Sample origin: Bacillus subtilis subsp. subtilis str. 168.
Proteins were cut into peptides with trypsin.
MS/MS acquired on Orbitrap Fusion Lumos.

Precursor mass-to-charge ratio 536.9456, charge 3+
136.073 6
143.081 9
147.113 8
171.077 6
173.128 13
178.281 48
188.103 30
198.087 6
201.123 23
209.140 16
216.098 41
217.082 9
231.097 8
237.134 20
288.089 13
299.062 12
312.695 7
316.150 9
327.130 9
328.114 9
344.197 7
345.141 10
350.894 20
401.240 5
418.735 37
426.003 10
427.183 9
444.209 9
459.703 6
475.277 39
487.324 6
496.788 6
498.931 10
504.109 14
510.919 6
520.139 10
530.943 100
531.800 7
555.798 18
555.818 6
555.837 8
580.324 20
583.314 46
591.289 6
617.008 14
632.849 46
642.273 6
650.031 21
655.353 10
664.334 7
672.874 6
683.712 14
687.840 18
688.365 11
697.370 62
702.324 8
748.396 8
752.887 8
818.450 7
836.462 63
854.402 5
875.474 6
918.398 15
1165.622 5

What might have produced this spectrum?
NTEVTDIPDHAVAVK
Assignment confidence: 99%
Other candidates: none found

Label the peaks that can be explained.
147.113 is y1, 173.128 is int VT-CO, 188.103 is a2, 198.087 is b2-H2O, 201.123 is int VT, 216.098 is b2, 217.082 is int TD, 231.097 is int TE, 312.695 is y6^2, 316.150 is int VTD, 327.130 is b3-H2O, 328.114 is b3-NH3, 345.141 is b3, 418.735 is y8^2, 427.183 is b4-NH3, 444.209 is b4, 475.277 is y9^2, 487.324 is y5, 498.931 is y14^3, 530.943 is prec-H2O^3, 583.314 is y11^2, 591.289 is int PDHAVA, 632.849 is y12^2, 642.273 is b6-H2O, 688.365 is y13-H2O^2, 697.370 is y13^2, 818.450 is y8-H2O, 836.462 is y8, 1165.622 is y11